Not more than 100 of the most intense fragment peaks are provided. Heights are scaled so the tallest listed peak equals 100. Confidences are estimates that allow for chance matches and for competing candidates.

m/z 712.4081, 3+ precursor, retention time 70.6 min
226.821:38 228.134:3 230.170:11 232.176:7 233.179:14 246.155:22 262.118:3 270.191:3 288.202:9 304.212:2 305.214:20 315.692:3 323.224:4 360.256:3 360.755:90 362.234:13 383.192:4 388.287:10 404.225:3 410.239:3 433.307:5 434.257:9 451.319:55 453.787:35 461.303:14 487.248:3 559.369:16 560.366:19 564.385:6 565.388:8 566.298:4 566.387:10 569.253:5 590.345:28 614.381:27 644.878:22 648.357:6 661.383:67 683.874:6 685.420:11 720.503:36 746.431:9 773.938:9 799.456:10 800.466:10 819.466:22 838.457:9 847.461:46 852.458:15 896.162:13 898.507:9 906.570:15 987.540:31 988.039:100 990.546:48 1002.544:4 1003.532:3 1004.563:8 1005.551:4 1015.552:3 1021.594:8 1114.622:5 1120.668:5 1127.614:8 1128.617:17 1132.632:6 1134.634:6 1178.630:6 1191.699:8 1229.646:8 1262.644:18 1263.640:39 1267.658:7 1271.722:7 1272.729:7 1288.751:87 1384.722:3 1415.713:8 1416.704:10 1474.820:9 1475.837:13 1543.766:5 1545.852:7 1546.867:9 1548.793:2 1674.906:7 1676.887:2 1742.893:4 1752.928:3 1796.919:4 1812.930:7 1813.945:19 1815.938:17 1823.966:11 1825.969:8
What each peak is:
451.319: y1 +K[TMTpro]
304.212: y2++ +R
720.503: y3 +L
360.755: y3++
906.570: y5 +AD
453.787: y5++
1021.594: y6 +D
1120.668: y7 +V
1191.699: y8 +A
1288.751: y9 +P
644.878: y9++
1474.820: y10 +W
1674.906: y12 +EA
362.234: b1 +[TMTpro]-G
461.303: b2 +V
590.345: b3 +E
661.383: b4 +A
847.461: b5 +W
1015.552: b7 +PA
1114.622: b8 +V
1229.646: b9 +D
1415.713: b11 +AD
1004.563: y6-NH3
1271.722: y9-NH3
433.307: a2
819.466: a5
270.191: LR internal
383.192: PAVD internal
569.253: PAVDAD internal
305.214: intact tag
1272.729: y9-NH3 isotope
Rank 1: [TMTpro]-GVEAWPAVDADLRK[TMTpro]
Certainty: 99%
Precursor error: -0.3 ppm | Explained intensity: 46% | Bond coverage: 12 of 13 | Protein match: ABC-type lipoprotein transporter, permease protein (lolC2, Q6MIJ1) | Position in protein: 225-238 | Precursor neutral mass: 2134.202 Da

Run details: Sample organism: Bdellovibrio bacteriovorus HD100. The sample: strain: HD100 and K-12 MG1655; material: cell pellet; genotype: wild type; medium: Ca/HEPES buffer. Protease used: trypsin. Measurements were performed with Orbitrap Fusion Lumos as the instrument.